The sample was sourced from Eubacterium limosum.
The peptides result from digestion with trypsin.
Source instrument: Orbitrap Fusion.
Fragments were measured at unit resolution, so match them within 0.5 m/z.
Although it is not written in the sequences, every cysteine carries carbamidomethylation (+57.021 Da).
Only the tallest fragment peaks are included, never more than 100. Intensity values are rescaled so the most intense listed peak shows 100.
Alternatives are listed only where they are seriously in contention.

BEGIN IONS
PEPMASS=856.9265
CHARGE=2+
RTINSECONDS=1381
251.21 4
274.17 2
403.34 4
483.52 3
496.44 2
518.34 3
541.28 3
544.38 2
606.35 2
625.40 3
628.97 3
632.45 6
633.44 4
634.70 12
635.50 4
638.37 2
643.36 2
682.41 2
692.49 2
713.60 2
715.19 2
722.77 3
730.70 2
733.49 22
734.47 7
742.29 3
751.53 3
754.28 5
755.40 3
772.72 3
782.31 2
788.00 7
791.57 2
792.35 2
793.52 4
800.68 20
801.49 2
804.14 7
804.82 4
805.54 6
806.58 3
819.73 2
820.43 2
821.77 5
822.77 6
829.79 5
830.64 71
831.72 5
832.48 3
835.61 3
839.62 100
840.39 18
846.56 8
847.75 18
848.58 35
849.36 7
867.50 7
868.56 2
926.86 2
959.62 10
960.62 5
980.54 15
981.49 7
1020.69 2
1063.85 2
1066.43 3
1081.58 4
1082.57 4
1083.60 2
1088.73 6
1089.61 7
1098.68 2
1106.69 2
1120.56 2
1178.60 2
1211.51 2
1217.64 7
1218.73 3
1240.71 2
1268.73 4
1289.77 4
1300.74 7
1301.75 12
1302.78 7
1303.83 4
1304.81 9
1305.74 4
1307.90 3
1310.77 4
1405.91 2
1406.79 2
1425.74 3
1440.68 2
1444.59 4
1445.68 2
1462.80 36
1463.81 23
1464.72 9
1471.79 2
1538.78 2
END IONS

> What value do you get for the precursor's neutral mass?
Result 1711.838 Da; calc: (m/z − 1.00728) × 2.

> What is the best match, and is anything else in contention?
LHGTSEELLTNDEVR
Match probability: 0.99
Lower-ranked matches: none

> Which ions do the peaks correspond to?
- y3, 403.34
- y4, 518.34
- y5, 632.45
- y6, 733.49
- y7, 846.56
- y8, 959.62
- y9, 1088.73
- y10, 1217.64
- y11, 1304.81
- y13, 1462.80
- y14(2+), 800.68
- b2, 251.21
- b5, 496.44
- b6, 625.40
- b8, 867.50
- b9, 980.54
- b10, 1081.58
- b12, 1310.77
- b14, 1538.78
- b11-NH3, 1178.60
- p-H2O(2+), 847.75
- y6 iso1, 734.47
- b8 iso1, 868.56
- y8 iso1, 960.62
- b9 iso1, 981.49
- y10 iso1, 1218.73
- y11 iso1, 1305.74
- y13 iso1, 1463.81

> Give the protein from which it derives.
ABC transporter ATP-binding protein (B2M23_08760, A0A0U3FYU8), residues 214 to 228 (shared; other genes: 1).